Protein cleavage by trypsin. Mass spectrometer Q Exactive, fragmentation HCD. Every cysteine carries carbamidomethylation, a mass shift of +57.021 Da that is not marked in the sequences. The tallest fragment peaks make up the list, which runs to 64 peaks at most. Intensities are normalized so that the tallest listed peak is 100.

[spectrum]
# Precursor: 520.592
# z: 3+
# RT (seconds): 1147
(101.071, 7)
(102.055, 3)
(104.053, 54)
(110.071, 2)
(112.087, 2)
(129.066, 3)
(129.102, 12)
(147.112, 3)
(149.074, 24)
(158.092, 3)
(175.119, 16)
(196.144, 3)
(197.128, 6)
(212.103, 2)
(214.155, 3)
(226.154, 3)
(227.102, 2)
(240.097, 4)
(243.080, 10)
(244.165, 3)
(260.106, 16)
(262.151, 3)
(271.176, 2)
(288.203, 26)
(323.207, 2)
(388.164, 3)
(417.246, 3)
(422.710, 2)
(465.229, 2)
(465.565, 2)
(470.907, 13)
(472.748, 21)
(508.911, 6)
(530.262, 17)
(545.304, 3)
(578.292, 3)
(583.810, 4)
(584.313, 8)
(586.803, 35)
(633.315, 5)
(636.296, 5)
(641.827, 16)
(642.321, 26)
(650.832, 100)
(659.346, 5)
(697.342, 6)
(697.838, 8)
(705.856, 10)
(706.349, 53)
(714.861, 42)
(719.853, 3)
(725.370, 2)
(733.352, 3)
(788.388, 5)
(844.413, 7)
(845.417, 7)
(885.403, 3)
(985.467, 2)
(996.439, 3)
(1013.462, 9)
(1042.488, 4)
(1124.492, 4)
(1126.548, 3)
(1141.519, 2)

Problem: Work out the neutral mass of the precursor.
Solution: By the relation M = (m/z − 1.00728) × 3, M is 1558.754 Da.

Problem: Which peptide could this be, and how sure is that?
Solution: MQQLDRENQELR, very high

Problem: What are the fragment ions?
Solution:
y(1) +R	175.119
y(2) +L	288.203
y(3) +E	417.246
y(4) +Q	545.304
y(5) +N	659.346
y(6) +E	788.388
y(7)(2+) +R	472.748
y(8)(2+) +D	530.262
y(9)(2+) +L	586.803
y(10)(2+) +Q	650.832
y(11)(2+) +Q	714.861
b(2) +MQ	260.106
b(3) +Q	388.164
y(1)-NH3	158.092
y(2)-NH3	271.176
y(5)-NH3	642.321
y(8)-NH3	1042.488
y(9)-NH3(2+)	578.292
y(10)-H2O(2+)	641.827
y(11)-H2O(2+)	705.856
y(11)-NH3(2+)	706.349
b(2)-NH3	243.080
imm Q	101.071
imm E	102.055
imm M	104.053
imm R-NH3	112.087